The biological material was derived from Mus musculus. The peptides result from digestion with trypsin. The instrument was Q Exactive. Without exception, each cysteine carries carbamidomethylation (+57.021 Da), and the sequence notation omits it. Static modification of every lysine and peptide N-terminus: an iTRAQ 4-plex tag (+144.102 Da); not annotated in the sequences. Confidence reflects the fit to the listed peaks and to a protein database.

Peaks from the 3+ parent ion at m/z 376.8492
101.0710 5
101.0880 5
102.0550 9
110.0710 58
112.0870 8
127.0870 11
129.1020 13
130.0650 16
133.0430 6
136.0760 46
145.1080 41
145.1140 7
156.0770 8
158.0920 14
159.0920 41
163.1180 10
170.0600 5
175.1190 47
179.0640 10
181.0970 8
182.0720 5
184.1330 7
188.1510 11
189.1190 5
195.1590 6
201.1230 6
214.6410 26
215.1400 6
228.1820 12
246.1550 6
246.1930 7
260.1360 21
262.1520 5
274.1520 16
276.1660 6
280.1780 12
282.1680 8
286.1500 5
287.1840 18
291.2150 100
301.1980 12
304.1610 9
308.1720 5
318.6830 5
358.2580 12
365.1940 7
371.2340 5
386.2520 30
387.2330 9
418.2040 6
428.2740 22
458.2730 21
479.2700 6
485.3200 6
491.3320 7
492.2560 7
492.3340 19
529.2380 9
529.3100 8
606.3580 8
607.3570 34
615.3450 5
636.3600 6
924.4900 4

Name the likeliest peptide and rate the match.
HWDQNER
Confidence in the match: probable, 95%
Not ruled out: none found

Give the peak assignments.
110.07 (immonium H) | 175.12 (y1) | 159.09 (immonium W) | 145.11 (intact tag) | 158.09 (y1-NH3) | 529.24 (y4-NH3) | 304.16 (y2) | 102.06 (immonium E) | 282.17 (b1) | 112.09 (immonium R-NH3) | 418.20 (y3) | 101.07 (immonium Q) | 286.15 (y2-H2O)

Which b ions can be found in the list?
b1.